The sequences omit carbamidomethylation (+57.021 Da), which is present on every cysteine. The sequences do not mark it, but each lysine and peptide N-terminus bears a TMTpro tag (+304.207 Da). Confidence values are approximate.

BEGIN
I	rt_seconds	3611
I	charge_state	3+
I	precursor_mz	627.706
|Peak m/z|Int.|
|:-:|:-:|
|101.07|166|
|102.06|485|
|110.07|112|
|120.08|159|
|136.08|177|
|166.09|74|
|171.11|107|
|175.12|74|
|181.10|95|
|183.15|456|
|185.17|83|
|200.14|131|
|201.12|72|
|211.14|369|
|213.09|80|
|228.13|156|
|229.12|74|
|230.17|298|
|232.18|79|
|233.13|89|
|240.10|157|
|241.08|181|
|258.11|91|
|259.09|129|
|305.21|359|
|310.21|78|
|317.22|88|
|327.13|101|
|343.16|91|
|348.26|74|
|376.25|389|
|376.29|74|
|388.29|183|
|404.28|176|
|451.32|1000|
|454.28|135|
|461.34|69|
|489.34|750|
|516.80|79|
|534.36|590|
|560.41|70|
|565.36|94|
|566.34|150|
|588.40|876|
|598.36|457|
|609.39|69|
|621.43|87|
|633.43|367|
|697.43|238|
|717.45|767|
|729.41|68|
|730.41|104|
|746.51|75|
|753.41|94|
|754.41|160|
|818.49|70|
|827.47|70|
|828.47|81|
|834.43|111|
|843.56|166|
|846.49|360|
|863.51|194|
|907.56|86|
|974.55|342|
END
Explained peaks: 451.32 [y1]; 598.36 [y2]; 697.43 [y3]; 907.56 [y5]; 454.28 [y5^2]; 376.25 [b1]; 489.34 [b2]; 588.40 [b3]; 717.45 [b4]; 846.49 [b5]; 974.55 [b6]; 534.36 [y2-CH4SO]; 633.43 [y3-CH4SO]; 746.51 [y4-CH4SO]; 843.56 [y5-CH4SO]; 828.47 [b5-H2O]; 348.26 [a1]; 461.34 [a2]; 560.41 [a3]; 818.49 [a5]; 183.15 [int. PL-CO]; 201.12 [int. VE-CO]; 211.14 [int. PL]; 229.12 [int. VE]; 240.10 [int. EQ-H2O]; 241.08 [int. EE-H2O]; 258.11 [int. EQ]; 259.09 [int. EE]; 310.21 [int. PLV]; 101.07 [immonium Q]; 102.06 [immonium E]; 305.21 [tag ion]
Proposed peptide: ALVEEQPLVM[Oxidation]K 0.99
Elemental formula: C72[13C]14H147N15[15N]4O24S; Monoisotopic mass: 1880.0938 Da; Explained intensity: 72%; Backbone bonds with an ion: 9 of 10; Protein match: Protein EXORDIUM-like 2 (EXL2, Q9FE06); Protein positions: 24-34; Taxon: Arabidopsis thaliana; Neutral mass: 1880.096 Da; Specificity: one end was not made by the enzyme; Order not fixed by the main ion series: P7-L8

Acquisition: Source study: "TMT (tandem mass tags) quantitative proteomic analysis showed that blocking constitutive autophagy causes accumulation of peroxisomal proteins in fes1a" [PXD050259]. This one is from Arabidopsis thaliana. The sample: material: seedlings; medium: MS solid medium. Protease: trypsin. Instrument and fragmentation method: Q Exactive HF, HCD.